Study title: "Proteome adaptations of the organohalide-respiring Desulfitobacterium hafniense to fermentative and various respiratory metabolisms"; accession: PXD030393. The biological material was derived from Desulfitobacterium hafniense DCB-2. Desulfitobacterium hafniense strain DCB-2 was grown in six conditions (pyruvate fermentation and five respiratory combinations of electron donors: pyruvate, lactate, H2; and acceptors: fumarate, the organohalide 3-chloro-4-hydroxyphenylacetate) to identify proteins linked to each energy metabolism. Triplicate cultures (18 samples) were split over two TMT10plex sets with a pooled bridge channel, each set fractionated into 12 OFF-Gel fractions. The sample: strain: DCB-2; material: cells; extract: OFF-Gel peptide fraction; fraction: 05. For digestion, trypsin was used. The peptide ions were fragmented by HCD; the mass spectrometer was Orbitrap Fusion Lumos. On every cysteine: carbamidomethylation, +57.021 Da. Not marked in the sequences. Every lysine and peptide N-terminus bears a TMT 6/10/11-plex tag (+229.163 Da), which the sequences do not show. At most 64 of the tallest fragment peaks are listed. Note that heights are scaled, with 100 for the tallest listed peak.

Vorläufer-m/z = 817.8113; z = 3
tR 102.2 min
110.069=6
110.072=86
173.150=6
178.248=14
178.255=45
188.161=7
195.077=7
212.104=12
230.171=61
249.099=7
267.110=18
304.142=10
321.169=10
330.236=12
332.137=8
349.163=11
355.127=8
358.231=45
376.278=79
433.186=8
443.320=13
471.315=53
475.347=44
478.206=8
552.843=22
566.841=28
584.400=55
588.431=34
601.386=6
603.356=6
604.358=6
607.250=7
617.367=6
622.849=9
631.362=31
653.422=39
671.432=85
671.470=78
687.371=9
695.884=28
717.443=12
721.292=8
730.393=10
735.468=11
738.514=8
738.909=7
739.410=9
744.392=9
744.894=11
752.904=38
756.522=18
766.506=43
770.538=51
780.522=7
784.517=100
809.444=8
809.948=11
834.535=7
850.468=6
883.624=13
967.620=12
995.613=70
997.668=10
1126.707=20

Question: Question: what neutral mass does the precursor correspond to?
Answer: Take the m/z, subtract 1.00728, multiply what remains by 3, and you get 2450.412 Da.

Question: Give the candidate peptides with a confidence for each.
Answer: QIISLPNHEENLVM[+15.9949]LVK, probability 99%

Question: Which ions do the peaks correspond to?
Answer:
* 376.28 = y1+
* 475.35 = y2+
* 588.43 = y3+
* 735.47 = y4+
* 834.54 = y5+
* 358.23 = b1+
* 471.32 = b2+
* 584.40 = b3+
* 671.43 = b4+
* 784.52 = b5+
* 995.61 = b7+
* 566.84 = b8++
* 631.36 = b9++
* 695.88 = b10++
* 752.90 = b11++
* 809.44 = b12++
* 671.47 = y4-CH4SO+
* 770.54 = y5-CH4SO+
* 883.62 = y6-CH4SO+
* 997.67 = y7-CH4SO+
* 1126.71 = y8-CH4SO+
* 653.42 = b4-H2O+
* 766.51 = b5-H2O+
* 622.85 = b9-NH3++
* 687.37 = b10-NH3++
* 744.39 = b11-NH3++
* 850.47 = b13-NH3++
* 330.24 = a1+
* 443.32 = a2+
* 756.52 = a5+
* 967.62 = a7+
* 212.10 = internal PN
* 249.10 = internal HE-H2O
* 267.11 = internal HE
* 349.16 = internal PNH
* 478.21 = internal PNHE
* 607.25 = internal PNHEE
* 721.29 = internal PNHEEN
* 110.07 = immonium H
* 230.17 = cleaved tag
* 744.89 = b11-NH3++ isotope
* 809.95 = b12++ isotope

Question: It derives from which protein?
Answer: Transcriptional regulator, Crp/Fnr family (Dhaf_3790, B8FRP6), residues 37 to 53.

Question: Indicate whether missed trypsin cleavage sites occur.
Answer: There are none.

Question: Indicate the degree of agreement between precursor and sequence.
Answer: From the calculated m/z, 817.8064, an error of +6.0 ppm follows.